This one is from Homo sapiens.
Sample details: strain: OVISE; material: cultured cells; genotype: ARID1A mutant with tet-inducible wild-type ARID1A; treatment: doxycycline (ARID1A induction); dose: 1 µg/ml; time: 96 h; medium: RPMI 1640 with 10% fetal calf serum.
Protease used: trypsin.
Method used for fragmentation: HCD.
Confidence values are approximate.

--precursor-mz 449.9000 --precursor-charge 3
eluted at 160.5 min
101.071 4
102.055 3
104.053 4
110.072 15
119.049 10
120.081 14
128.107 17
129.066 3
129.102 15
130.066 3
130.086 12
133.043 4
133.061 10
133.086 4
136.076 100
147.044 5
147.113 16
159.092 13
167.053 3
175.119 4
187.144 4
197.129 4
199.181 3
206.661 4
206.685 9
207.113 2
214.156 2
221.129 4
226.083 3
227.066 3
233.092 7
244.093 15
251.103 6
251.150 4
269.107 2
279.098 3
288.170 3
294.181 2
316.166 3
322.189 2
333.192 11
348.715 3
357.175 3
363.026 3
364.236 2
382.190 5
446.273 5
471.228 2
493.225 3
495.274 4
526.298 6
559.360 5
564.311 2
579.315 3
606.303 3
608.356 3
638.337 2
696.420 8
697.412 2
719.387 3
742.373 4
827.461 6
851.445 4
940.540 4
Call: YDQLMHLLWK picked at isotope +1
Certainty: 75%
Runners-up: YDQ(+0.98)LMHLLWK (10%)
A deamidated peptide is hard to tell from a heavier isotope of the unmodified one.
From protein: NADH-ubiquinone oxidoreductase chain 1 (MT-ND1, P03886)
Position in protein: 282-291
Assigned peaks under the best match: imm. Y 136.076, y1 147.113, y1-H2O 129.102, imm. H 110.072, internal DQ 244.093, imm. W 159.092, y1-NH3 130.086, y2 333.192, y5 696.420, a2 251.103, y6 827.461, y3 446.273, internal LMH 382.190, y4 559.360, imm. M 104.053, internal LMHL 495.274, imm. Q 101.071, y7 940.540, internal HL 251.150, b2 279.098, y2-NH3 316.166, y5^2 348.715, internal DQL 357.175, internal MH 269.107, internal HLL 364.236